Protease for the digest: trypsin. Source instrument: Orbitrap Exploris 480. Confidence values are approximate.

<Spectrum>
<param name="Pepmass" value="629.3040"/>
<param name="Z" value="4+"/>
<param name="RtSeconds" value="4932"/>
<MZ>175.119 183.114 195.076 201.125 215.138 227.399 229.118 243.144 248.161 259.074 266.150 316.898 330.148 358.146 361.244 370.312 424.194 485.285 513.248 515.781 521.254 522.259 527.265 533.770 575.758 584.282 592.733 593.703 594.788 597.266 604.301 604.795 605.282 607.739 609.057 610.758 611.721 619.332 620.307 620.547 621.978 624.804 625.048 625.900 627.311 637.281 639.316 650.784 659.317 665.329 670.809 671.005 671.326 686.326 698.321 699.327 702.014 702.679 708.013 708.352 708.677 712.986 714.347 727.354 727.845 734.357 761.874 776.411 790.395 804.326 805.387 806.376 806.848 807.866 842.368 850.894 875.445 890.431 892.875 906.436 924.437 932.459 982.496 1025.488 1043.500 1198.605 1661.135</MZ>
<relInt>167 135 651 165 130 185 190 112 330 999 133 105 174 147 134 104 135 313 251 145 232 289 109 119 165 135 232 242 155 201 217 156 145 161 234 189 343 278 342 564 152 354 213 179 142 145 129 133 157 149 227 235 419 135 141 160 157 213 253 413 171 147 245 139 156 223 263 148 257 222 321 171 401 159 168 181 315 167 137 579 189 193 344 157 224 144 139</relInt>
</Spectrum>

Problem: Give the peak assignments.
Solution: 248.16: y2; 259.07: b2-NH3; 358.15: b3-NH3; 361.24: y3; 513.25: y9-H2O++; 522.26: y9++; 527.27: y15+++; 619.33: y5; 621.98: y18+++; 624.80: parent-H2O++++; 625.05: parent-NH3++++; 670.81: b13-H2O++; 671.01: y19+++; 727.35: b14-H2O++; 727.85: b14-NH3++; 734.36: y6; 761.87: y14++; 790.40: y15++; 804.33: b7-H2O; 805.39: y7; 875.45: y17++; 906.44: y8; 932.46: y18++; 1025.49: y9-H2O; 1043.50: y9

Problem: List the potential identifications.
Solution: QM[Oxidation]VEFNGLGHSAAIHTADEELTK
Reliability: 0.99

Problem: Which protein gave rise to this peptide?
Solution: Aldehyde-alcohol dehydrogenase (adhE, A0A0H2ZM56), residues 378 to 400.